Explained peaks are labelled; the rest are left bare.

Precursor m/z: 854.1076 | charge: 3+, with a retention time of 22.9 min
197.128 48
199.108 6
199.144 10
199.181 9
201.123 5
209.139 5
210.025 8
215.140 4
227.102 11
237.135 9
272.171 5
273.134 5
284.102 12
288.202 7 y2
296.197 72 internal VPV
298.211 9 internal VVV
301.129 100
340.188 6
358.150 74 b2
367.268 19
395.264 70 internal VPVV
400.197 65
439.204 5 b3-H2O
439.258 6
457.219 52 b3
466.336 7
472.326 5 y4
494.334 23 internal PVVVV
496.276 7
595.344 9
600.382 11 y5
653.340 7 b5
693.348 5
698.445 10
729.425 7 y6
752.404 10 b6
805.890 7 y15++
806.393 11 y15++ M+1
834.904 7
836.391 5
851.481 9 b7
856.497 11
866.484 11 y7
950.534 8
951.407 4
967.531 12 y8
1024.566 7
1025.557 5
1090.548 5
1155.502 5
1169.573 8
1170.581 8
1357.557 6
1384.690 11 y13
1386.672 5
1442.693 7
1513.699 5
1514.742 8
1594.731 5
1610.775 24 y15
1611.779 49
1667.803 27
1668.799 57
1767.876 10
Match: YH(+57.02)VPVVVVPEGSASDTHEQAILR (confidence 20%) / (+57.02)-YHVPVVVVPEGSASDTHEQAILR (confidence 15%)
Localization is not certain.

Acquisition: The sample comes from Homo sapiens. Digestion was done with trypsin. Run on Q Exactive, fragmented with HCD.